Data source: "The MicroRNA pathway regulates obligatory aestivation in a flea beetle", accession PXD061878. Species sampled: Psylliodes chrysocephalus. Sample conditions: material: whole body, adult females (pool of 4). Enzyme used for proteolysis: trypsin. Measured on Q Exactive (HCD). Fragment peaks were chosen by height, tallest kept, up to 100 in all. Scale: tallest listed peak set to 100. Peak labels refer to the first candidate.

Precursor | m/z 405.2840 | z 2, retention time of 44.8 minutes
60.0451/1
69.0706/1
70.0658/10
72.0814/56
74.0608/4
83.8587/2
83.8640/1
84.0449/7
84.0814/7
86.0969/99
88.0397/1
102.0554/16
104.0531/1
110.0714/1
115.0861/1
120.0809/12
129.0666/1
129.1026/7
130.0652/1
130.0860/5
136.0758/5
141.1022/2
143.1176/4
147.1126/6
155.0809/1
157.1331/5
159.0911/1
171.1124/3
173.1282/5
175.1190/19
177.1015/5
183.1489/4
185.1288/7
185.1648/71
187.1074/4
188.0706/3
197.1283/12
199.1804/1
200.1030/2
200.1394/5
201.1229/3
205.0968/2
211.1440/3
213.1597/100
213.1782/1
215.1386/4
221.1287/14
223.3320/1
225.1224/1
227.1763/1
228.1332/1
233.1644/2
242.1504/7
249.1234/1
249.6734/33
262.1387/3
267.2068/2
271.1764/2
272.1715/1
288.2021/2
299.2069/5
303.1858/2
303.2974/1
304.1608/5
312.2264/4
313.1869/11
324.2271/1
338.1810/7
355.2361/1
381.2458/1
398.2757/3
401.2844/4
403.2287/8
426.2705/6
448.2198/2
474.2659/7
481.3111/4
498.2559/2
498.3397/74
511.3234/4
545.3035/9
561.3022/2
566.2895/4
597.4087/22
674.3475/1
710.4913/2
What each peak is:
175.1190: y1 +R
288.2021: y2 +L
401.2844: y3 +I
498.3397: y4 +P
249.6734: y4^2
597.4087: y5 +V
299.2069: y5^2
710.4913: y6 +L
213.1597: b2 +VL
312.2264: b3 +V
271.1764: y2-NH3
481.3111: y4-NH3
185.1648: a2
183.1489: internal PI-CO
197.1283: internal VP
199.1804: internal IL-CO
211.1440: internal PI
227.1763: internal IL
324.2271: internal PIL
70.0658: imm P
72.0814: imm V
86.0969: imm L/I
Candidate: VLVPILR
Conf.: near certain, 99%
Monoisotopic mass: 808.5535 Da | Mass error: -0.0 ppm | Share of listed intensity explained: 68% | Source protein: Glucose-fructose oxidoreductase domain-containing protein 1 (PSYICH_LOCUS5100, A0A9P0G6W3) | Residues: 16-22 | Protein's organism: Psylliodes chrysocephalus | Precursor neutral mass: 808.553 Da | Order not shown by the fragments: none